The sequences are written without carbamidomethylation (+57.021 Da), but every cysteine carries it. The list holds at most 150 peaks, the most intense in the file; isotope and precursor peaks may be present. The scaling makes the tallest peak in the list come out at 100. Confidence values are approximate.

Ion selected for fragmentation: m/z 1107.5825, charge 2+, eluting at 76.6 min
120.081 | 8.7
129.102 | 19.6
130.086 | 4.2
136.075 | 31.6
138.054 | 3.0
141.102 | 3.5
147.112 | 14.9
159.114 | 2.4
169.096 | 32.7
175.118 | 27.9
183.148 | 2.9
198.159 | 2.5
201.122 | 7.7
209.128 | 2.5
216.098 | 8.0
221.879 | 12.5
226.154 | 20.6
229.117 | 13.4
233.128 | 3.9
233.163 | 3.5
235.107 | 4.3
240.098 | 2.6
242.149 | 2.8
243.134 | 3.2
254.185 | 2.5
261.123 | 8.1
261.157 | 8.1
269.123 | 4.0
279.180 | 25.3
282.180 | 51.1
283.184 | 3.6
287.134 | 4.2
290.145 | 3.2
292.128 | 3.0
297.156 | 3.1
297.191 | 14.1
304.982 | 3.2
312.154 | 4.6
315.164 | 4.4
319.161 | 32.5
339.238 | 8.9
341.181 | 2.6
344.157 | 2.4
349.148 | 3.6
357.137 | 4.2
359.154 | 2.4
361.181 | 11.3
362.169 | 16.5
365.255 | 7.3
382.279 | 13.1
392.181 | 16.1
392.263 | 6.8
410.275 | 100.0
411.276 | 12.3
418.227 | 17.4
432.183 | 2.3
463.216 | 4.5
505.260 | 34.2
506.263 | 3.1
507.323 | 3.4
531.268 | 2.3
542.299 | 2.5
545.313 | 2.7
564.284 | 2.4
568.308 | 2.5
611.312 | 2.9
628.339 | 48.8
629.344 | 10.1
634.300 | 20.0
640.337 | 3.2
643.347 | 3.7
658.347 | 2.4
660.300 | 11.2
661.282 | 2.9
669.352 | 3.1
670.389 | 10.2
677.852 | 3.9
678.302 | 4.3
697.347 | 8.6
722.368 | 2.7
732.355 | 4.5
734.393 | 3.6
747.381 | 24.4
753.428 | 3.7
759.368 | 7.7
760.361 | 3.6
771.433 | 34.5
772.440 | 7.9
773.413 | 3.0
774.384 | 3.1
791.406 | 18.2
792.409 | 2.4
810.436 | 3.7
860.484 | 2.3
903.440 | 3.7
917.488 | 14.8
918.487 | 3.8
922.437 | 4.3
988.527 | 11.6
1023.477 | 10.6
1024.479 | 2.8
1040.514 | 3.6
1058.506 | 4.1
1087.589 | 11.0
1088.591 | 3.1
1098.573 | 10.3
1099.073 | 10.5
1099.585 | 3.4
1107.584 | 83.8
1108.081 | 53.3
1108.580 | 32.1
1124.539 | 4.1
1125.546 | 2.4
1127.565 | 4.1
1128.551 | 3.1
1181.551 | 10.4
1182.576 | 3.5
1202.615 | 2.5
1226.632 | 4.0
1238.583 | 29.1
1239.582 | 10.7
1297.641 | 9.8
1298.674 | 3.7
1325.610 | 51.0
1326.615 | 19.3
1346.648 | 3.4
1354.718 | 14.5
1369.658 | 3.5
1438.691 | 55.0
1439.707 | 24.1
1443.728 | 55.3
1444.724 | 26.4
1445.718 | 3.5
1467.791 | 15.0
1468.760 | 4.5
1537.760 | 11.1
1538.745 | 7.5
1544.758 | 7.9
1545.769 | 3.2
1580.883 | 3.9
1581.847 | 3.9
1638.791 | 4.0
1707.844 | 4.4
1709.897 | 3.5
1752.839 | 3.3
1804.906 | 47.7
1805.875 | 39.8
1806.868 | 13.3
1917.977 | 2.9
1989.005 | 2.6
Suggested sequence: KPALPYTPGSDVAGIIESVGDK
Confidence: 95%
Calculated mass: 2213.1580 Da | Error: -3.4 ppm | Bonds covered: 17 of 21
Labelled peaks:
| m/z | ion |
|---|---|
| 129.102 | y1-H2O |
| 130.086 | y1-NH3 |
| 136.075 | imm. Y |
| 141.102 | int(PA-CO) |
| 147.112 | y1 |
| 169.096 | int(PA) |
| 198.159 | a2 |
| 209.128 | b2-NH3 |
| 226.154 | b2 |
| 233.128 | int(PY-CO) |
| 242.149 | int(AGI) |
| 243.134 | int(IE) |
| 261.123 | int(PY) |
| 279.180 | b3-H2O |
| 282.180 | int(PAL) |
| 283.184 | int(PAL)+i |
| 297.191 | b3 |
| 319.161 | y3 |
| 344.157 | int(PYT-H2O) |
| 357.137 | int(PGSD) |
| 359.154 | int(GSDV) |
| 362.169 | int(PYT) |
| 382.279 | a4 |
| 392.263 | b4-H2O |
| 410.275 | b4 |
| 411.276 | b4+i |
| 418.227 | y4 |
| 505.260 | y5 |
| 506.263 | y5+i |
| 507.323 | b5 |
| 564.284 | b11²⁺ |
| 634.300 | y6 |
| 640.337 | b13-H2O²⁺ |
| 643.347 | int(PALPYT) |
| 670.389 | b6 |
| 677.852 | b14²⁺ |
| 722.368 | y15²⁺ |
| 734.393 | b15²⁺ |
| 747.381 | y7 |
| 753.428 | b7-H2O |
| 771.433 | b7 |
| 772.440 | b7+i |
| 860.484 | y8 |
| 917.488 | y9 |
| 918.487 | y9+i |
| 988.527 | y10 |
| 1087.589 | y11 |
| 1088.591 | y11+i |
| 1098.573 | parent-H2O²⁺ |
| 1099.073 | parent-H2O²⁺+i |
| 1107.584 | parent²⁺ |
| 1108.081 | parent²⁺+i |
| 1108.580 | parent²⁺+2i |
| 1127.565 | b11 |
| 1202.615 | y12 |
| 1226.632 | b12 |
| 1354.718 | b14 |
| 1443.728 | y15 |
| 1444.724 | y15+i |
| 1445.718 | y15+2i |
| 1467.791 | b15 |
| 1544.758 | y16 |
| 1545.769 | y16+i |
| 1580.883 | b16 |
| 1707.844 | y17 |
| 1709.897 | b17 |
| 1804.906 | y18 |
| 1917.977 | y19 |
| 1989.005 | y20 |
Likely also present: DLYANTVLSGGTTMYPGIADR (2+), giving y1 175.118, b2 229.117, y2 290.145, y3 361.181, b3 392.181, b4 463.216, y6 628.339, b6 678.302, y7 791.406, y8 922.437, y10 1124.539, y11 1181.551, y12 1238.583, y13 1325.610, y14 1438.691, y15 1537.760

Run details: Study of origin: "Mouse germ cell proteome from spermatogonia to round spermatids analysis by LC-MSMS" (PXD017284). Sample from Mus musculus. Sample details: material: male germ cells; fraction: fraction 3. Digested with trypsin. Instrument used: Q Exactive HF. Fragmentation used: HCD.